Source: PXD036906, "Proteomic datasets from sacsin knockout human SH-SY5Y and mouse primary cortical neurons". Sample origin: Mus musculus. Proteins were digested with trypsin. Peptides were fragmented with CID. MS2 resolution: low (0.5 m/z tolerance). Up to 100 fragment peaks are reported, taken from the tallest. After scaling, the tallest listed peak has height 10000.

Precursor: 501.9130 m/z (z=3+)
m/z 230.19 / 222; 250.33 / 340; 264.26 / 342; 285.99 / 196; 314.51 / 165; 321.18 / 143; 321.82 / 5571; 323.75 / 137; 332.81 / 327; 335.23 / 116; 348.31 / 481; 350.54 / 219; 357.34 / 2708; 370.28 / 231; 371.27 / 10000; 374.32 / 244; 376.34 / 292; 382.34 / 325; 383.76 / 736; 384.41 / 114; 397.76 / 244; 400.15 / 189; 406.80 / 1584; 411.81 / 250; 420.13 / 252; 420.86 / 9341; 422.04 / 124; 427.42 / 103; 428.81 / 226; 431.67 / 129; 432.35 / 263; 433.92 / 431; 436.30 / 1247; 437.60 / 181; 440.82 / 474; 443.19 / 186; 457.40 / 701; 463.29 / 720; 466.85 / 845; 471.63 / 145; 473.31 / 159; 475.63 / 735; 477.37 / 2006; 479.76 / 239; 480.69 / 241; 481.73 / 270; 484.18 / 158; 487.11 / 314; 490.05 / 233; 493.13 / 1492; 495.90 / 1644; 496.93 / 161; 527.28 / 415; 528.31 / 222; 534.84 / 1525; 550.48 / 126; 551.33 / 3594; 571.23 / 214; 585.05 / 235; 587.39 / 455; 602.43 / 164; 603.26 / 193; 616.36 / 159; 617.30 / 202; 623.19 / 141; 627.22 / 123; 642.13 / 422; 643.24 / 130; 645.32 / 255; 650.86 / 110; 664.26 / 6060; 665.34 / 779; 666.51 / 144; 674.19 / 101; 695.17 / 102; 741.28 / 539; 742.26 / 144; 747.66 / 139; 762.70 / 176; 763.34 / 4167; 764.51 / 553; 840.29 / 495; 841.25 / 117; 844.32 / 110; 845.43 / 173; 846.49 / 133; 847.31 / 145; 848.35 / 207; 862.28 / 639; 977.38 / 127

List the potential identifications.
* (+229.16)-C(+57.02)HDVVIDTC(+57.02)R | 0.99

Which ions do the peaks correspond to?
371.27 b4++, 420.86 b5++, 664.26 y5, 321.82 b3++, 763.34 y6, 551.33 y4, 477.37 b6++, 495.90 p-H2O+++, 534.84 b7++, 436.30 y3, 862.28 y7, 764.51 y6 13C, 741.28 b4, 840.29 b5, 642.13 b3, 527.28 b2, 332.81 y5++, 382.34 y6++, 742.26 b4 13C, 643.24 b3 13C, 841.25 b5 13C

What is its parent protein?
Spermatogenesis-defective protein 39 homolog (Vipas39, Q8BGQ1), residues 444 to 453.

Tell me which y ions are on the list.
y3, y4, y5, y6 and y7.

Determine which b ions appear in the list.
b2, b3, b4, b5, b6 and b7.

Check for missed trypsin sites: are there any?
No, none.